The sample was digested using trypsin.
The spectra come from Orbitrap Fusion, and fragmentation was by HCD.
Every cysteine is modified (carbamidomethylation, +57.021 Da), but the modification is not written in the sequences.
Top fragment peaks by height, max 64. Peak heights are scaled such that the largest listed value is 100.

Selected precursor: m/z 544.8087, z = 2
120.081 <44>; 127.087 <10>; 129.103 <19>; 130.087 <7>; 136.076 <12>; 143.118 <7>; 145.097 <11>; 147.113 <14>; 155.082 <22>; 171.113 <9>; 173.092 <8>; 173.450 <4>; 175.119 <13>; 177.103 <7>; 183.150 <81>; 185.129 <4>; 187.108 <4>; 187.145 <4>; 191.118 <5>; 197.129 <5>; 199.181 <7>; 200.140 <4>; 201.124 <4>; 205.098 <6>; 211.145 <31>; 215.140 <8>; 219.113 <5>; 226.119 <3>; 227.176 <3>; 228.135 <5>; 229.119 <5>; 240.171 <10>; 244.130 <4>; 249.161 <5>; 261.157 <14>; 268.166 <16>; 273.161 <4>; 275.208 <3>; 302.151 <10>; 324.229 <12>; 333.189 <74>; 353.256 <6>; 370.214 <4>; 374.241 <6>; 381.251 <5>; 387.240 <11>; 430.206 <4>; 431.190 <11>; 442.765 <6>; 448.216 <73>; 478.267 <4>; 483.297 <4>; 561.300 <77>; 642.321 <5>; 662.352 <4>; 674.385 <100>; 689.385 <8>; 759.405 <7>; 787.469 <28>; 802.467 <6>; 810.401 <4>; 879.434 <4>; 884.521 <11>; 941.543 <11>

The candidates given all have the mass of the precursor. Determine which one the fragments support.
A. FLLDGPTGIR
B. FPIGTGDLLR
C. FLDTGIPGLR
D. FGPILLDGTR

Candidate D: FGPILLDGTR. Matched b and y fragment ions: 4 for A, 3 for B, 3 for C and 11 for D.

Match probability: 99%
What each peak is: 120.081 = immonium F, 127.087 = int(GP-CO), 155.082 = int(GP), 175.119 = y1+, 177.103 = a2+, 183.150 = int(PI-CO), 199.181 = int(IL-CO), 201.124 = int(LD-CO), 205.098 = b2+, 211.145 = int(PI), 227.176 = int(IL), 229.119 = int(LD), 268.166 = int(GPI), 302.151 = b3+, 324.229 = int(PIL), 333.189 = y3+, 381.251 = int(GPIL), 430.206 = y4-H2O+, 431.190 = y4-NH3+, 442.765 = y8++, 448.216 = y4+, 561.300 = y5+, 674.385 = y6+, 787.469 = y7+, 884.521 = y8+, 941.543 = y9+